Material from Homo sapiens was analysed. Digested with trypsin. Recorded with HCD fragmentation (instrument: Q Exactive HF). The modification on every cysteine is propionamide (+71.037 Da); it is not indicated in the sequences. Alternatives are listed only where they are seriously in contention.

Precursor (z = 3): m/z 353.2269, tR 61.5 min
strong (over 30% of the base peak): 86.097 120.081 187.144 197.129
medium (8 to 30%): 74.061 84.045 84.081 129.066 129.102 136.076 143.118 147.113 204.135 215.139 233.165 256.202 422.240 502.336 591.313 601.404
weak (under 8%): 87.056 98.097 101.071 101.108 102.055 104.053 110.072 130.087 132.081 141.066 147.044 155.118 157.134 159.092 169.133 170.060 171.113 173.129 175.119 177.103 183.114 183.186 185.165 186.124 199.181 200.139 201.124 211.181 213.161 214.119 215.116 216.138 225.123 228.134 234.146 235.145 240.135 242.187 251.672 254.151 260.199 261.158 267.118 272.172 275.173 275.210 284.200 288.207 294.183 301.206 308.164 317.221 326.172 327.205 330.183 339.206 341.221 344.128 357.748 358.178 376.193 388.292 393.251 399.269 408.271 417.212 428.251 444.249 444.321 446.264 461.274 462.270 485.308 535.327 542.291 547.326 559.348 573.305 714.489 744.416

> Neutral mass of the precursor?
1056.659 Da, found by subtracting 1.00728 from the m/z and multiplying the difference by 3.

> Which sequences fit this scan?
EITLVNLKK (high)

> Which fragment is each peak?
mz,ion
74.061,y1²⁺
84.045,immonium E-H2O
84.081,immonium K-NH3
86.097,immonium L/I
87.056,immonium N
101.108,immonium K
102.055,a1
129.102,y1-H2O
130.087,y1-NH3
147.113,y1
215.139,a2
225.123,b2-H2O
251.672,y4²⁺
275.210,y2
301.206,y5²⁺
326.172,b3-H2O
327.205,int. LVN
357.748,y6²⁺
388.292,y3
399.269,y7-H2O²⁺
408.271,y7²⁺
428.251,int. TLVN
485.308,y4-NH3
502.336,y4
601.404,y5
714.489,y6

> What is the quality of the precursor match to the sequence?
Compared with the calculated m/z (353.2254), the error amounts to +4.3 ppm.